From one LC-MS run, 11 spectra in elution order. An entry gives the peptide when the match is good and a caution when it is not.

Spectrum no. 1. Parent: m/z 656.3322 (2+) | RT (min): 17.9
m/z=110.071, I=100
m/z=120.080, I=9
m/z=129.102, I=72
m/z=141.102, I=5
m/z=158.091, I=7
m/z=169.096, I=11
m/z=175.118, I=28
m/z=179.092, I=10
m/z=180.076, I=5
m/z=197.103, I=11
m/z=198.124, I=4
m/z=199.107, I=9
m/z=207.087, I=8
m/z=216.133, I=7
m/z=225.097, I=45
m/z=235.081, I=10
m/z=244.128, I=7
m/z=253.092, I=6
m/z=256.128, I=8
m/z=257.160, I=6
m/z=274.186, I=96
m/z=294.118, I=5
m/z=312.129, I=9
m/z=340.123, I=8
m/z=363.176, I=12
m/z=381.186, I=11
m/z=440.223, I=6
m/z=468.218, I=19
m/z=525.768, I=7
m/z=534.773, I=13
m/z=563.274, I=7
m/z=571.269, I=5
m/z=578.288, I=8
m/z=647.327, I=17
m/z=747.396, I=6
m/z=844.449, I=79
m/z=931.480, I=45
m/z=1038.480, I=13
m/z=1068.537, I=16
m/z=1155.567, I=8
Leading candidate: [+57.0215]-VSHSPALSSDVR
ID confidence: very likely
Chemical formula: C54H90N18O20; Theoretical neutral mass: 1310.6579 Da; Error: -6.1 ppm; Matched intensity: 92%; Species: Homo sapiens
Peak assignments: 110.071 = immonium H, 274.186 = y2, 844.449 = y8, 129.102 = a1, 931.480 = y9, 225.097 = int(SH), 175.118 = y1, 468.218 = b4, 647.327 = precursor-H2O++, 1068.537 = y10, 1038.480 = b10, 534.773 = y10++, 363.176 = b3-H2O, 169.096 = int(PA), 381.186 = b3, 197.103 = int(SH-CO), 312.129 = int(SHS), 1155.567 = y11, 256.128 = int(SPA), 207.087 = int(SH-H2O), 578.288 = y11++, 244.128 = b2, 525.768 = y10-H2O++, 563.274 = y5, 216.133 = a2, 158.091 = y1-NH3, 257.160 = y2-NH3, 440.223 = a4, 747.396 = y7, 571.269 = int(PALSSD), 141.102 = int(PA-CO), 294.118 = int(SHS-H2O)

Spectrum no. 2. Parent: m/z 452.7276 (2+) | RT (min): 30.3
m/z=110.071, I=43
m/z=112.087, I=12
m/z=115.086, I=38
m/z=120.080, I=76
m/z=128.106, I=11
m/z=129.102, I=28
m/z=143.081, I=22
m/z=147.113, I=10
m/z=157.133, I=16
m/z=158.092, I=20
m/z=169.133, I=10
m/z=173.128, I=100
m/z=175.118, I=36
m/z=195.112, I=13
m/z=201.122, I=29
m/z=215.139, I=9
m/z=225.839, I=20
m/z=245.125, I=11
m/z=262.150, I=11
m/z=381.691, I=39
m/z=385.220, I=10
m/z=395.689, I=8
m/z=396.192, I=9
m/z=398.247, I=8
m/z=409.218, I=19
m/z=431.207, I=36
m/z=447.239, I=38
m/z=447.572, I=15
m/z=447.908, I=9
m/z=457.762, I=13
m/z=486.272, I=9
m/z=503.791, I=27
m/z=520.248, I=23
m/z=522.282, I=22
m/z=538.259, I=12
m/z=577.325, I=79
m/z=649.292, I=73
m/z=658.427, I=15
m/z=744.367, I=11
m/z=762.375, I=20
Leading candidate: AALE[-18.0106]EFSR
ID confidence: toss-up
Close rivals: AALEE[-18.0106]FSR, long shot
Same sequence; the site is what is uncertain.
Species: Homo sapiens
Peak assignments (first sequence): 120.080 = immonium F, 649.292 = y5, 381.691 = y6++, 115.086 = a2, 175.118 = y1, 520.248 = y4-H2O, 143.081 = b2, 762.375 = y6, 158.092 = y1-NH3, 409.218 = y3, 112.087 = immonium R-NH3, 538.259 = y4, 262.150 = y2, 245.125 = y2-NH3, 744.367 = y6-H2O

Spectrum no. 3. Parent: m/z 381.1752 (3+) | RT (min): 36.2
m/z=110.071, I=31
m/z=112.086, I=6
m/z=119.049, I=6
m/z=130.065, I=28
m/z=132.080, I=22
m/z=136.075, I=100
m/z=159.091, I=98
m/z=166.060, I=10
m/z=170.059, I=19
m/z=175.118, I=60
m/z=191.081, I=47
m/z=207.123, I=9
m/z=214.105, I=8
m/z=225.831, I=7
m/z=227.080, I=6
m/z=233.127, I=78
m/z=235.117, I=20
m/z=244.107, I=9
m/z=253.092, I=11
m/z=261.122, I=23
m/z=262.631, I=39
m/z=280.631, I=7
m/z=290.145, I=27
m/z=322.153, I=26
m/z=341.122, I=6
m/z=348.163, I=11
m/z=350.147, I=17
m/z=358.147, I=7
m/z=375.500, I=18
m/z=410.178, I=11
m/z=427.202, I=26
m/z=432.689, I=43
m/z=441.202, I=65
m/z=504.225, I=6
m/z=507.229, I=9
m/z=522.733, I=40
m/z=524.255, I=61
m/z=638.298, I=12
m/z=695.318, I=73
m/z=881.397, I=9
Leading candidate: PYWGNPHDR
ID confidence: near certain
Chemical formula: C52H68N16O14; Theoretical neutral mass: 1140.5101 Da; Error: -5.5 ppm; Matched intensity: 86%; Species: Homo sapiens; Peptide ends: one end was not made by the enzyme
Peak assignments: 136.075 = immonium Y, 159.091 = immonium W, 233.127 = a2, 695.318 = y6, 441.202 = y7++, 524.255 = y4, 175.118 = y1, 432.689 = y7-NH3++, 522.733 = y8++, 262.631 = y4++, 110.071 = immonium H, 290.145 = y2, 427.202 = y3, 322.153 = int(YW-CO), 261.122 = b2, 235.117 = int(PH), 375.500 = precursor-NH3+++, 350.147 = int(YW), 638.298 = y5, 410.178 = y3-NH3, 348.163 = y6++, 253.092 = int(HD), 881.397 = y7, 507.229 = y4-NH3, 244.107 = int(WG), 207.123 = int(PH-CO), 214.105 = y3++, 358.147 = int(WGN), 112.086 = immonium R-NH3, 504.225 = b4

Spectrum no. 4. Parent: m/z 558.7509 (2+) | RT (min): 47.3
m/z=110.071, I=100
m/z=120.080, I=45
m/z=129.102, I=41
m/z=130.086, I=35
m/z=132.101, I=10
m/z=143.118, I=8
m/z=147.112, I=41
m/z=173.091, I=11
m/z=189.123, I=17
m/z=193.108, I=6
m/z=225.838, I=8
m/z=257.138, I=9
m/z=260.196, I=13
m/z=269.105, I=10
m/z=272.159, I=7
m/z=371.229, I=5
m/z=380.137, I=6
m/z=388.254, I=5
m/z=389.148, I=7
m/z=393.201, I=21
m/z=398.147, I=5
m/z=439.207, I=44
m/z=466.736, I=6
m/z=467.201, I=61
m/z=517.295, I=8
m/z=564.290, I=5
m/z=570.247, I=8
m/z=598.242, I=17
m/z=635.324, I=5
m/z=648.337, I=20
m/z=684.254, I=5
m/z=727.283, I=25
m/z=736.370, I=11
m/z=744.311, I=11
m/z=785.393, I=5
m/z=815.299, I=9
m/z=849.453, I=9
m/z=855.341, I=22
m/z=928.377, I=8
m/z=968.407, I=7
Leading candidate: NTHDSEMLGL
ID confidence: likely
Peak assignments: 110.071 = immonium H, 189.123 = y2, 132.101 = y1, 269.105 = b5-H2O++, 815.299 = b7, 928.377 = b8, 684.254 = b6

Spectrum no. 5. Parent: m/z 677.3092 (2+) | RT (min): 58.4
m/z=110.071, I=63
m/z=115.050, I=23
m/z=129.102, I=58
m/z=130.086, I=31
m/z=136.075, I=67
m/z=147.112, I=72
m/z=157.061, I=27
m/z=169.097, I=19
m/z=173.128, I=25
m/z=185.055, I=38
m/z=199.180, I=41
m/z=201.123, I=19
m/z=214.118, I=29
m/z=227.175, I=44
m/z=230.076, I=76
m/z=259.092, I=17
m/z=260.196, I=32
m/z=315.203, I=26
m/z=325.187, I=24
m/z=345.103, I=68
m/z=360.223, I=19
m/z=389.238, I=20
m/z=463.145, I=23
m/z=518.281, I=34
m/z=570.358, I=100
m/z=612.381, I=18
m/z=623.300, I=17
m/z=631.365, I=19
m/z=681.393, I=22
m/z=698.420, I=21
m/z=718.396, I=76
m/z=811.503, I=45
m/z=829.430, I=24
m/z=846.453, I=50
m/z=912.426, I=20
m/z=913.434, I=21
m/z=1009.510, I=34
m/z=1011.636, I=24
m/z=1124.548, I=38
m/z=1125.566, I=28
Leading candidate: NN[+0.9840]DYQSIEELK
ID confidence: likely
Close rivals: N[+0.9840]NDYQSIEELK, long shot
Same sequence; the site is what is uncertain.
Species: Homo sapiens
Peak assignments (first sequence): 230.076 = b2, 718.396 = y6, 147.112 = y1, 345.103 = b3, 136.075 = immonium Y, 129.102 = y1-H2O, 846.453 = y7, 1124.548 = y9, 1009.510 = y8, 518.281 = y4, 260.196 = y2, 130.086 = y1-NH3, 173.128 = int(SI-CO), 829.430 = y7-NH3, 389.238 = y3, 631.365 = y5, 201.123 = int(SI), 259.092 = int(EE)

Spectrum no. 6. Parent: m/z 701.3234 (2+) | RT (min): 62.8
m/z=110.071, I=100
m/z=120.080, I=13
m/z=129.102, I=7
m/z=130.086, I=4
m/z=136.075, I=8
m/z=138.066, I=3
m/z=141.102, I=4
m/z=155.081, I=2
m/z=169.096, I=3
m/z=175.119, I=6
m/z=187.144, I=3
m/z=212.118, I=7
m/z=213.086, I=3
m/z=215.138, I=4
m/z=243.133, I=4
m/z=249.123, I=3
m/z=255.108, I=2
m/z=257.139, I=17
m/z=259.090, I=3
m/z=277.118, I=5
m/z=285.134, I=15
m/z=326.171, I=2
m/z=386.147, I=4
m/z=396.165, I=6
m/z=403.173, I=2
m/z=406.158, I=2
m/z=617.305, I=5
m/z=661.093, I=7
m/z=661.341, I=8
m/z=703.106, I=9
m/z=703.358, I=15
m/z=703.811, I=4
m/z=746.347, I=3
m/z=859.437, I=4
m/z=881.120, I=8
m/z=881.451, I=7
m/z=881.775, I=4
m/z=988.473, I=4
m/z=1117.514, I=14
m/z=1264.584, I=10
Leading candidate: HFEELETIMD[-18.0106]R
ID confidence: very likely
Chemical formula: C61H92N16O20S; Theoretical neutral mass: 1400.6395 Da; Error: -5.1 ppm; Matched intensity: 69%
Peak assignments: 110.071 = immonium H, 257.139 = a2, 285.134 = b2, 1117.514 = y9, 120.080 = immonium F, 1264.584 = y10, 175.119 = y1, 396.165 = b3-H2O, 617.305 = y5, 277.118 = int(FE), 859.437 = y7, 988.473 = y8, 386.147 = y3-NH3, 215.138 = int(TI), 243.133 = int(EL), 249.123 = int(FE-CO), 259.090 = int(EE), 746.347 = y6, 187.144 = int(TI-CO), 403.173 = y3, 255.108 = y2-NH3, 406.158 = int(FEE)

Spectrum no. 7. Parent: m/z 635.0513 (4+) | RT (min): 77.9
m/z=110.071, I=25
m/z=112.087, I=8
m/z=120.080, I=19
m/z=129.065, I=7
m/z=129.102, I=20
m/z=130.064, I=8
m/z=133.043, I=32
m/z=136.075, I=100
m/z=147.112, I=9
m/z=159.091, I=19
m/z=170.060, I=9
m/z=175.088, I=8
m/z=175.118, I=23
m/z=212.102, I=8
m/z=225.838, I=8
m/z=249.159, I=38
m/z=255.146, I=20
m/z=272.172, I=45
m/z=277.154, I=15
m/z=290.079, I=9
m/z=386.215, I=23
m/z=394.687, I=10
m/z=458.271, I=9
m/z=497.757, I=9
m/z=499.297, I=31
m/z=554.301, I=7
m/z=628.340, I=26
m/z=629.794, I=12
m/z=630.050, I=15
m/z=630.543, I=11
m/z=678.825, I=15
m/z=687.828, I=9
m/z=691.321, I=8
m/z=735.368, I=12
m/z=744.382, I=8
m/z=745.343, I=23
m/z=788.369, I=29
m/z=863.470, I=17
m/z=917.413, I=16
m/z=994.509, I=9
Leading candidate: YLGYIKDYEGATLMEC[+57.0215]ELNPR picked at isotope +2
ID confidence: near certain
Chemical formula: C112H171N27O36S2; Theoretical neutral mass: 2534.1821 Da; Matched intensity: 68%; Species: Homo sapiens
Peak assignments: 136.075 = immonium Y, 272.172 = y2, 249.159 = a2, 133.043 = immonium C(cam), 499.297 = y4, 788.369 = y6, 628.340 = y5, 175.118 = y1, 386.215 = y3, 255.146 = y2-NH3, 917.413 = y7, 678.825 = b12-H2O++, 277.154 = b2, 630.050 = precursor-H2O++++, 735.368 = b13-H2O++, 394.687 = y6++, 290.079 = int(EC[+57.0215]), 687.828 = b12++, 212.102 = int(NP), 112.087 = immonium R-NH3, 744.382 = b13++, 129.065 = int(GA)

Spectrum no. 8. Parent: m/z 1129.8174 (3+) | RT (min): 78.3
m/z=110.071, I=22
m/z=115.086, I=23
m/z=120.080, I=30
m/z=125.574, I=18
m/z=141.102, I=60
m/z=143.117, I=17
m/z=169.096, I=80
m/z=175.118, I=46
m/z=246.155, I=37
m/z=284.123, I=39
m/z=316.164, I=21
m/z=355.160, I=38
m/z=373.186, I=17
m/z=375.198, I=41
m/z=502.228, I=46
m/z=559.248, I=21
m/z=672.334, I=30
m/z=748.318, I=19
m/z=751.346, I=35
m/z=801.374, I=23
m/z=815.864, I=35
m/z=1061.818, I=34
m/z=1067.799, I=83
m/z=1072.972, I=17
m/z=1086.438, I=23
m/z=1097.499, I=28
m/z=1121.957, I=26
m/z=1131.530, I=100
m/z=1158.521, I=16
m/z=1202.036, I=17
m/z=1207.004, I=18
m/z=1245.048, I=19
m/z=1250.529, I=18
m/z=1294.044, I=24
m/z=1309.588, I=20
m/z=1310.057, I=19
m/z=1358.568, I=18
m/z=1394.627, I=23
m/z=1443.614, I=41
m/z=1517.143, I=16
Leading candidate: ADPAFGLESSGIAGTTS[+79.9663]DEPERIEESGNDEAR
ID confidence: likely
Close rivals: ADPAFGLESSGIAGTT[+79.9663]SDEPERIEESGNDEAR, long shot; ADPAFGLESSGIAGT[+79.9663]TSDEPERIEESGNDEAR, long shot
Same sequence; the site is what is uncertain.
Species: Homo sapiens
Peak assignments (first sequence): 1067.799 = y30+++, 169.096 = int(PA), 141.102 = int(PA-CO), 502.228 = b5, 175.118 = y1, 375.198 = y3, 1443.614 = y27++, 284.123 = b3, 355.160 = b4, 246.155 = y2, 751.346 = y13++, 815.864 = y14++, 120.080 = immonium F, 672.334 = b7, 1121.957 = y20++, 1294.044 = y24++, 801.374 = b8, 1086.438 = y19++, 1394.627 = y27-H3PO4++, 316.164 = int(PAF), 559.248 = b6, 1245.048 = y24-H3PO4++, 748.318 = y7, 1207.004 = y22++, 1358.568 = y25++, 1250.529 = y23++, 373.186 = int(PAFG), 1072.972 = y20-H3PO4++, 1517.143 = y28++

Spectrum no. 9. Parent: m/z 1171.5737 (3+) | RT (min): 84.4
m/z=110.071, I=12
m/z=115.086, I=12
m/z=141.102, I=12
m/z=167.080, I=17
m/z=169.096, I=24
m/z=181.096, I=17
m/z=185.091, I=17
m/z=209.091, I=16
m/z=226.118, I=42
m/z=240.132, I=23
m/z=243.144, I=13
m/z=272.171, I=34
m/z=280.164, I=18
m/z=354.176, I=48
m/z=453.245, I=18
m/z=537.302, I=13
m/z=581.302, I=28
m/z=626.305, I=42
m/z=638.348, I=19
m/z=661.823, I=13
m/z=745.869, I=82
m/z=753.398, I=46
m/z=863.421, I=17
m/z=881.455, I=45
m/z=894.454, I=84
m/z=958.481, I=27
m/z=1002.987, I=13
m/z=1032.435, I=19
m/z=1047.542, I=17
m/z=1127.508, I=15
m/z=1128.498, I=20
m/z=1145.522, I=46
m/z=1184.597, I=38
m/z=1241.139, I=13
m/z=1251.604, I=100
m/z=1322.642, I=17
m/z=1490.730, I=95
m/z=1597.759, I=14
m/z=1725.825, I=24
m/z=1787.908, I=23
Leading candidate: QTPT[+79.9663]PPTTQLPQQVQPSLPAAPSADQPQQQPR
ID confidence: toss-up
Close rivals: QT[+79.9663]PTPPTTQLPQQVQPSLPAAPSADQPQQQPR, long shot; QTPTPPT[+79.9663]TQLPQQVQPSLPAAPSADQPQQQPR, long shot
Same sequence; the site is what is uncertain.
Peak assignments (first sequence): 1251.604 = y11, 1490.730 = y14, 894.454 = y17++, 745.869 = y14++, 354.176 = int(PQQ), 1145.522 = b10, 753.398 = y6, 881.455 = y7, 626.305 = y11++, 226.118 = int(PQ), 1184.597 = y22++, 272.171 = y2, 581.302 = int(PQQVQ), 958.481 = y18++, 1725.825 = b15, 169.096 = int(PA), 1787.908 = y17, 240.132 = int(PAA), 1128.498 = b10-NH3, 638.348 = int(PPTTQL), 1032.435 = b9, 453.245 = int(PQQV), 185.091 = int(PS), 167.080 = int(PS-H2O), 1047.542 = b10-H3PO4, 1322.642 = y12, 1127.508 = b10-H2O, 1597.759 = b14, 661.823 = y12++, 537.302 = int(PSLPAA), 1241.139 = y23++, 141.102 = int(PA-CO)

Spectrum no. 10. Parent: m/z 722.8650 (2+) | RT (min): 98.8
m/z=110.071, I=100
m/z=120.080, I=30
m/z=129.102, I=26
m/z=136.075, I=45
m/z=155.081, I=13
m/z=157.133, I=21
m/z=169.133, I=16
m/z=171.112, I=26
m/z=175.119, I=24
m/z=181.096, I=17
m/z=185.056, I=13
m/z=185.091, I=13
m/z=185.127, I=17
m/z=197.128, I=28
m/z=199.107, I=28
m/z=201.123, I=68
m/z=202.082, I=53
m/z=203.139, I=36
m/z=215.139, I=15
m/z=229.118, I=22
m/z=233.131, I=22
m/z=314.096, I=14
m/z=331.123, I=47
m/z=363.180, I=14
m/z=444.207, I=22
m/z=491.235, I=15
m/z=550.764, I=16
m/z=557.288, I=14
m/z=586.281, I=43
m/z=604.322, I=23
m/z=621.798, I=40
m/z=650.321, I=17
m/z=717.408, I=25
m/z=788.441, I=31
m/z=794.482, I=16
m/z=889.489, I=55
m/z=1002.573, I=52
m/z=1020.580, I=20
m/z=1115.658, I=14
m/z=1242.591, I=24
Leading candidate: DIGEGNLSTAAAAALA
ID confidence: toss-up
Peak assignments: 201.123 = a2, 203.139 = y2, 1242.591 = b14, 229.118 = b2, 185.127 = y2-H2O

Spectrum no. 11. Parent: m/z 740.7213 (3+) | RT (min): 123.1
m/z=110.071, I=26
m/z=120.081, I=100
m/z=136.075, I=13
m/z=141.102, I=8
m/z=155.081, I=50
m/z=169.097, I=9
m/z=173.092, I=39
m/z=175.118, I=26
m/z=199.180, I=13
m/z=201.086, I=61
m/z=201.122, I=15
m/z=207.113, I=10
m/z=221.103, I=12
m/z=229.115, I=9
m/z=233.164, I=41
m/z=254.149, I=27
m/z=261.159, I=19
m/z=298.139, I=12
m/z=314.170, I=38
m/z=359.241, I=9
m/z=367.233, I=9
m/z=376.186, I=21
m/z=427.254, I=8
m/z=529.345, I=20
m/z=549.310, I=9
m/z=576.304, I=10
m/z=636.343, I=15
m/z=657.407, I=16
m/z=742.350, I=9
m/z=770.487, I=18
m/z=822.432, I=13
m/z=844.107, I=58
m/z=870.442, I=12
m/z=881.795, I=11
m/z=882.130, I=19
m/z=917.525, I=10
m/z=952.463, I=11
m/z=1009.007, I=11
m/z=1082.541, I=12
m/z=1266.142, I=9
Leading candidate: FIDISPAEMANLM[+15.9949]LQGLLAR picked at isotope +1
ID confidence: very likely
Chemical formula: C98H163N25O29S2; Theoretical neutral mass: 2218.1490 Da; Matched intensity: 38%; Species: Homo sapiens
Peak assignments: 120.081 = immonium F, 233.164 = a2, 175.118 = y1, 376.186 = b3, 529.345 = y5, 261.159 = b2, 770.487 = y7, 657.407 = y6, 822.432 = y15++, 298.139 = int(PAE), 917.525 = y8, 576.304 = b5, 359.241 = y3

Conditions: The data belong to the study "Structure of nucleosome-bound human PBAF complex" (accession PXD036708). Sample organism: Homo sapiens. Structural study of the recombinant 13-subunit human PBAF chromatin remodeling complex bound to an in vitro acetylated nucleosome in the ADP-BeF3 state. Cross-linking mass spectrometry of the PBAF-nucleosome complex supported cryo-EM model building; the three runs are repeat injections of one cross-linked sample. PBAF (expressed in Expi293F cells) mixed 1:1 with acetylated nucleosome plus ADP-BeF3, cross-linked with DSS, acetone precipitated, reduced, alkylated, trypsin digested, C18 desalted; EASY-nLC, Q Exactive DDA, pLink2 analysis. Proteolytic enzyme: trypsin. Fragmentation: HCD; instrument: Q Exactive.